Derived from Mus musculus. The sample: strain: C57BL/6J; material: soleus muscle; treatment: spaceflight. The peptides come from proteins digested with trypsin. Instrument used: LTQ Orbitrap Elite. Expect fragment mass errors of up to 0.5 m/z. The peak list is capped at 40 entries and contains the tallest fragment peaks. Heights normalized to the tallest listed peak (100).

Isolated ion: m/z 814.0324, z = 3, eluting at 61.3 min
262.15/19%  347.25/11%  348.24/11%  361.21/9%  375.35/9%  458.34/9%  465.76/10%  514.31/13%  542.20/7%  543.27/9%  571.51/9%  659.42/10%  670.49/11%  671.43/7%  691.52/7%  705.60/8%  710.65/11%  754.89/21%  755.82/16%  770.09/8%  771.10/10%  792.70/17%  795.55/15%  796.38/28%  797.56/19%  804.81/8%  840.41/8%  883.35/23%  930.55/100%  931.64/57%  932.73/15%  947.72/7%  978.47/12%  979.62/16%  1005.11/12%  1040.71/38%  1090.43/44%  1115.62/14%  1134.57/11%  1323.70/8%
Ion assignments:
m/z 930.55: y8
m/z 465.76: y8(2+)
m/z 883.35: y16(2+)
m/z 947.72: y17(2+) +E
m/z 1005.11: y18(2+) +D
m/z 670.49: y18(3+)
m/z 1040.71: y19(2+) +A
m/z 361.21: b3 +TC[+57.0215]V
m/z 262.15: y2 or b2
m/z 1090.43: y20(2+) or b20(2+)
Best hit: TC[+57.0215]VADESAAN[+0.9840]C[+57.0215]DKSLHTLFGDK
Certainty: 80%